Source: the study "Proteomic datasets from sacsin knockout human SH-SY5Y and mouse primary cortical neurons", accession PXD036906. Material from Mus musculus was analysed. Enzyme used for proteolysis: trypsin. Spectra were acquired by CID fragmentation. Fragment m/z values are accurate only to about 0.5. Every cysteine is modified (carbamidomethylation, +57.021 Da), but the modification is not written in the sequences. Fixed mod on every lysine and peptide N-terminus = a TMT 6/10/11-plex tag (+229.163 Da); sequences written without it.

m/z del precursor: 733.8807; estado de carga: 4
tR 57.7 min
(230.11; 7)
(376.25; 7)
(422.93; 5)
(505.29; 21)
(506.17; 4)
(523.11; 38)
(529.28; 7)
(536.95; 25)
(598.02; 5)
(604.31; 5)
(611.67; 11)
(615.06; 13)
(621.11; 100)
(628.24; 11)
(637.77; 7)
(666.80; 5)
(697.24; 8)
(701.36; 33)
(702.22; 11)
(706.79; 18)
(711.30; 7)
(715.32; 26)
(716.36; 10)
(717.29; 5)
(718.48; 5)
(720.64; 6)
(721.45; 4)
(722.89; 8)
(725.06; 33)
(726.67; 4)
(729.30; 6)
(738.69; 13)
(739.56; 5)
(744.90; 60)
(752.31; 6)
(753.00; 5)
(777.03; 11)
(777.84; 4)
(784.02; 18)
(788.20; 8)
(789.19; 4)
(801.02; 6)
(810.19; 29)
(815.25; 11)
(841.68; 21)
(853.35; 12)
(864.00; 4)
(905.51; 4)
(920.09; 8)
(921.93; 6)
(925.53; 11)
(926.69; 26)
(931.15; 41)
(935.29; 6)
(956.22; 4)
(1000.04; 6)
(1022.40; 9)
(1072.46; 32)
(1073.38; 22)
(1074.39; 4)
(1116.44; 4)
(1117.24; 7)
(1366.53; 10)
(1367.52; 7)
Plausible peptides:
#1 NGQVCFSTQDHKPCNPVEK, 0.99
Modified residues: only the fixed ones
Calculated mass: 2931.4940 Da
Explained intensity: 70%
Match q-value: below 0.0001
Organism: Mus musculus
Precursor neutral mass: 2931.494 Da
Residues whose order the peaks leave open: N1-Q3, P13-C14
Assigned peaks:
y(1): 376.25
y(2): 505.29
y(3): 604.31
y(4): 701.36
y(5): 815.25
y(7): 1072.46
y(7)++: 536.95
y(8)++: 715.32
y(9)++: 784.02
y(9)+++: 523.11
y(10)++: 841.68
y(11)++: 905.51
b(3): 529.28
b(4): 628.24
b(5): 788.20
b(6): 935.29
b(7): 1022.40
b(10): 1366.53
b(11)++: 752.31
b(12)++: 931.15
b(12)+++: 621.11
b(15)++: 1116.44
b(15)+++: 744.90
b(16)+++: 777.03
b(17)+++: 810.19
b(18)+++: 853.35
b(12)-H2O++: 921.93
parent-H2O++++: 729.30
y(2) isotope: 506.17
y(4) isotope: 702.22
b(5) isotope: 789.19
y(7) isotope: 1073.38
b(10) isotope: 1367.52